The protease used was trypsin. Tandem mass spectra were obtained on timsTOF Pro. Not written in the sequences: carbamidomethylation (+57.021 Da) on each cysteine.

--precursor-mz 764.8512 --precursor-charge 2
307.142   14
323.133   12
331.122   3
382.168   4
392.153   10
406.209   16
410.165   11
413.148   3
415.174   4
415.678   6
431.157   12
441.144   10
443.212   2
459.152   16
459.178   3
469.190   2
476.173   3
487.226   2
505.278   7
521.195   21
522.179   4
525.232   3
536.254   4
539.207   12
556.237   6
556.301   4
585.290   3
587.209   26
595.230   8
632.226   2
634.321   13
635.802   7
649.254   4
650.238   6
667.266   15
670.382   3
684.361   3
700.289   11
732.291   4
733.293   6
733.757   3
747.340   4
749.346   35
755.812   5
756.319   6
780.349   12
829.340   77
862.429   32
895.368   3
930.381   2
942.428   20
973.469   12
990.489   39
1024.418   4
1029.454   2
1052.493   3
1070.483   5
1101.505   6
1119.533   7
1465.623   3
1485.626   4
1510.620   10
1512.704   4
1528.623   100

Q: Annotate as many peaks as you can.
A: y2 at 307.142, y3 at 406.209, y4 at 505.278, y5 at 634.321, y6 at 749.346, y7 at 862.429, y8 at 990.489, y9 at 1119.533, b3 at 323.133, b4 at 410.165, b5 at 539.207, b6 at 667.266, b7 at 780.349, b8 at 895.368, b9 at 1024.418, y8-NH3 at 973.469, b4-H2O at 392.153, b5-H2O at 521.195, b5-NH3 at 522.179, b6-H2O at 649.254, b6-NH3 at 650.238, a4 at 382.168, internal NSE at 331.122, internal DEVV at 443.212, internal NSEQ at 459.178, internal PNSEQ at 556.237

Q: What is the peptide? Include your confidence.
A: [-17.0265]-QPNSEQLDEVVCK 0.99

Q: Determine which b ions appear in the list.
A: b3, b4, b5, b6, b7, b8 and b9.

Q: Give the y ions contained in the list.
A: y2, y3, y4, y5, y6, y7, y8 and y9.